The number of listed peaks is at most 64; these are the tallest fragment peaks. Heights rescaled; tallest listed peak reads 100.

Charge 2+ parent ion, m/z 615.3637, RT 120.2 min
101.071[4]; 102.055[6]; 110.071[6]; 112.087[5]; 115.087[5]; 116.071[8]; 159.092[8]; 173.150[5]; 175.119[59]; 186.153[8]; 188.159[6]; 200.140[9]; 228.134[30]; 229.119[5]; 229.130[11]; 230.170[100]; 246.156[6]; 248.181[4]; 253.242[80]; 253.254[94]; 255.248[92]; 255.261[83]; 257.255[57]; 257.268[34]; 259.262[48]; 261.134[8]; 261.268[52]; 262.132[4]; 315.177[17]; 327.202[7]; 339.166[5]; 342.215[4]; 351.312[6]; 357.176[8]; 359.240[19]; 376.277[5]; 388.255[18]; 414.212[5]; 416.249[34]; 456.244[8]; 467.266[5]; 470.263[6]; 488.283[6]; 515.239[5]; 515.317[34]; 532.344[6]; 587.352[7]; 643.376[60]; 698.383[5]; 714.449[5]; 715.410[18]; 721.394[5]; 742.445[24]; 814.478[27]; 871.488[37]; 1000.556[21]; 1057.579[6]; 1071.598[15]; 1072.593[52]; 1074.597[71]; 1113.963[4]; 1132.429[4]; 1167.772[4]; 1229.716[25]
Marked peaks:
| m/z | ion |
|---|---|
| 101.071 | immonium Q |
| 102.055 | immonium E |
| 112.087 | immonium R-NH3 |
| 159.092 | immonium W |
| 175.119 | y1 |
| 229.130 | y2-NH3 |
| 230.170 | cleaved tag |
| 246.156 | y2 |
| 327.202 | VQV internal |
| 339.166 | QVE-H2O internal |
| 342.215 | y3-NH3 |
| 357.176 | QVE internal |
| 359.240 | y3 |
| 388.255 | a1 |
| 416.249 | b1 |
| 456.244 | VQVE internal |
| 470.263 | QVEL internal |
| 488.283 | y4 |
| 515.317 | b2 |
| 587.352 | y5 |
| 643.376 | b3 |
| 698.383 | y6-NH3 |
| 714.449 | a4 |
| 715.410 | y6 |
| 742.445 | b4 |
| 814.478 | y7 |
| 871.488 | b5 |
| 1229.716 | p |
Assignment: [+229.1629]-WVQVELAR [almost certain]
Intensity explained: 39%
Bonds covered: 7 of 7
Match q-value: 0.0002
Source protein: Anoctamin (MGAL_10B083711, A0A8B6EG45)
Residues: 612-619
Taxon: Mytilus galloprovincialis
Observed mass: 1228.713 Da

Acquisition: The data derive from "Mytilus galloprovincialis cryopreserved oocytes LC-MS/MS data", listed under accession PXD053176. The material is from Mytilus galloprovincialis. Sample conditions: material: oocytes; multiplexed conditions: seawater control, DMSO 1.5 M, ethylene glycol 1.5 M, each cryoprotectant with flash freezing or monitored slow freezing; fraction: 6. Protease used: trypsin. Instrument of acquisition: LTQ Orbitrap Elite.